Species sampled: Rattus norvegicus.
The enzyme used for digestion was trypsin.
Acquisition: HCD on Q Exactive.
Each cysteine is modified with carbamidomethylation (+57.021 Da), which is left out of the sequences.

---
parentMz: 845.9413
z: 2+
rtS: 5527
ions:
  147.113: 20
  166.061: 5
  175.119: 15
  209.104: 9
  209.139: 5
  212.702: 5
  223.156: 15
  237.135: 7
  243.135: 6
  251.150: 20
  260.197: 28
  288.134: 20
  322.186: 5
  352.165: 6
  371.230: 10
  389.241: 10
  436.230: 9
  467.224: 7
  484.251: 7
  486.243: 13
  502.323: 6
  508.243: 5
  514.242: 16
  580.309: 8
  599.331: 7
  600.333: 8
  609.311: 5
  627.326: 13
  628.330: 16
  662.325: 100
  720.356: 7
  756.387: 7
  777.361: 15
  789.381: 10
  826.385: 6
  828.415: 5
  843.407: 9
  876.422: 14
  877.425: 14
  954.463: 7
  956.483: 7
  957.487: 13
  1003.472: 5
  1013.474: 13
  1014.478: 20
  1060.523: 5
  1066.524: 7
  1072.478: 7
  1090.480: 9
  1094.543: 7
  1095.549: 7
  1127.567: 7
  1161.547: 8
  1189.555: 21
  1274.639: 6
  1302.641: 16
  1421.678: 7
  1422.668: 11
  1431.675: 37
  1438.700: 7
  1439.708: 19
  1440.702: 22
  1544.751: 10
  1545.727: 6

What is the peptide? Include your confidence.
IRDEELSCSVLELK - confident

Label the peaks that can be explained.
- y1, 147.113
- y2, 260.197
- y3, 389.241
- y4, 502.323
- y12, 1421.678
- b6, 756.387
- b9, 1090.480
- b10, 1189.555
- b11, 1302.641
- b12, 1431.675
- b13, 1544.751
- y3-H2O, 371.230
- y10-H2O++, 580.309
- b7-NH3, 826.385
- b9-H2O, 1072.478
- a10, 1161.547
- a11, 1274.639

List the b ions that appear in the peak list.
b6, b9, b10, b11, b12 and b13.